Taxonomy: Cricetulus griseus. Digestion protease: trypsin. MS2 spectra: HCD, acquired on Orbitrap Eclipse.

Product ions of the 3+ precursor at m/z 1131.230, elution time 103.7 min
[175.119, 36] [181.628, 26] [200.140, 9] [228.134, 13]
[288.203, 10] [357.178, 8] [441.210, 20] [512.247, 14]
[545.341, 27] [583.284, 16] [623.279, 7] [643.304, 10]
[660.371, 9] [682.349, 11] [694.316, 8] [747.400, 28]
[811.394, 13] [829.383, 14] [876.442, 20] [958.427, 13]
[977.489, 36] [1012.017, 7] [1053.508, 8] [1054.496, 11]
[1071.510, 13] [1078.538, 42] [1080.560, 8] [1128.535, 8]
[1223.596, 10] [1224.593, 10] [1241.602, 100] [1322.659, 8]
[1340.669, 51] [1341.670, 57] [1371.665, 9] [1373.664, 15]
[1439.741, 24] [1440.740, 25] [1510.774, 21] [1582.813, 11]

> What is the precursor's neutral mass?
Multiplying (m/z − 1.00728) by 3 gives a neutral mass of 3390.668 Da.

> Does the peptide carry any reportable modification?
None.

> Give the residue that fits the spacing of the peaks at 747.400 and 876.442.
The interval measures 129.042 and matches glutamate (E), residue mass 129.043.

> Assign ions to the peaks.
y1 at 175.119; a2 at 200.140; b2 at 228.134; y2 at 288.203; b3 at 357.178; int(PTNQ) at 441.210; int(PTNQA) at 512.247; y5 at 545.341; int(PTNQAA) at 583.284; b6 at 643.304; y6 at 660.371; y7 at 747.400; b7 at 829.383; y8 at 876.442; b8 at 958.427; y9 at 977.489; b9-H2O at 1053.508; b9 at 1071.510; y10 at 1078.538; b10 at 1128.535; b11-H2O at 1223.596; b11-NH3 at 1224.593; y12-H2O at 1322.659; y12 at 1340.669; y12 M+1 at 1341.670; y13 at 1439.741; y13 M+1 at 1440.740; y14 at 1510.774

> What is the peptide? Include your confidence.
NLESAQWELGIEPTNQAAVVYTTESDGSLLR (confidence 99%)

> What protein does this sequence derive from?
AFG3-like protein 1 (H671_3g8729, A0A061IEV7), residues 218 to 248; the same sequence is also encoded elsewhere (other genes: 2).

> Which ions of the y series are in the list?
y1, y2, y5, y6, y7, y8, y9, y10, y12, y13 and y14.

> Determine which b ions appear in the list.
b2, b3, b6, b7, b8, b9 and b10.